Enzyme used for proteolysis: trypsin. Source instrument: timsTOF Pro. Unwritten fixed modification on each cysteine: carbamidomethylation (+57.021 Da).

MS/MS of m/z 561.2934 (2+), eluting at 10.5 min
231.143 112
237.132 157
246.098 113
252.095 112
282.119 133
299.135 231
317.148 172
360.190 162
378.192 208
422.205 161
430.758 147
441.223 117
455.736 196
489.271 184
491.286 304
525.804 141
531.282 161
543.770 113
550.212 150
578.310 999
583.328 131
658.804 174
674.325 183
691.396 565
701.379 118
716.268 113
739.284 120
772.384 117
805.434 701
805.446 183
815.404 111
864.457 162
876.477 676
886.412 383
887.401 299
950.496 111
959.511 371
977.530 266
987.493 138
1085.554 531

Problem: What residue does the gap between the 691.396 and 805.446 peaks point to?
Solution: Delta = 114.050; match: asparagine (N) (residue mass 114.043).

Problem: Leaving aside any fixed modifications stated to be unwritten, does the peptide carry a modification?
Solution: The answer is no.

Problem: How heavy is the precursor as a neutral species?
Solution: Multiplying (m/z − 1.00728) by 2 gives a neutral mass of 1120.572 Da.

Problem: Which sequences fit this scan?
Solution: GSTANLSLGSSK, 0.99

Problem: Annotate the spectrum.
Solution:
y4: 378.19
y5: 491.29
y6: 578.31
y7: 691.40
y8: 805.45
y9: 876.48
y10: 977.53
y10^2: 489.27
b4: 317.15
y4-H2O: 360.19
y10-H2O: 959.51
b4-H2O: 299.14